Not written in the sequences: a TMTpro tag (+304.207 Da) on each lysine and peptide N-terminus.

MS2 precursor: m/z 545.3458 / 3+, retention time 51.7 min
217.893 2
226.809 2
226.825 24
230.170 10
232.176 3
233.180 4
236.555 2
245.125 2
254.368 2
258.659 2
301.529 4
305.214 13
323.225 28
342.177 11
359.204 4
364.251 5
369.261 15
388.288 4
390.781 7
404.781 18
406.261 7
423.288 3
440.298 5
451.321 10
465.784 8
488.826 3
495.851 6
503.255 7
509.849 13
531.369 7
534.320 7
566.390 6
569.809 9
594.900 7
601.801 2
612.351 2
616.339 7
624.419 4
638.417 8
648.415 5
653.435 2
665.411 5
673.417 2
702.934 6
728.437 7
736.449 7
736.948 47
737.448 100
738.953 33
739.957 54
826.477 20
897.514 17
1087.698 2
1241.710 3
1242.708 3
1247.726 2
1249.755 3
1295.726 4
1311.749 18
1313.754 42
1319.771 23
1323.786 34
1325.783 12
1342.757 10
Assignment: KAPLLGSPSR
How sure: 99%
Mods: only the fixed ones
Intensity explained: 20%
Bonds covered: 6 of 9
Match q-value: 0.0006
Measured neutral mass: 1633.016 Da
Residues the ladder does not order: P3-L4, P8-R10
Ion assignments:
| m/z | ion |
|---|---|
| 359.204 | y3 |
| 503.255 | y5 |
| 616.339 | y6 |
| 826.477 | y8 |
| 897.514 | y9 |
| 369.261 | b1 2+ |
| 404.781 | b2 2+ |
| 509.849 | b4 2+ |
| 566.390 | b5 2+ |
| 594.900 | b6 2+ |
| 638.417 | b7 2+ |
| 245.125 | y2-NH3 |
| 342.177 | y3-NH3 |
| 305.214 | cleaved tag |

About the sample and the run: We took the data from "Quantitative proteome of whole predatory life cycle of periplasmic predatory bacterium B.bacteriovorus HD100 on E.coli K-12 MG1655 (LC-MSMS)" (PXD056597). The sample analysed here came from Bdellovibrio bacteriovorus HD100. Experimental condition: strain: HD100 and K-12 MG1655; material: cell pellet; genotype: wild type; medium: Ca/HEPES buffer. Cleavage enzyme: trypsin. Data acquired on Orbitrap Fusion Lumos.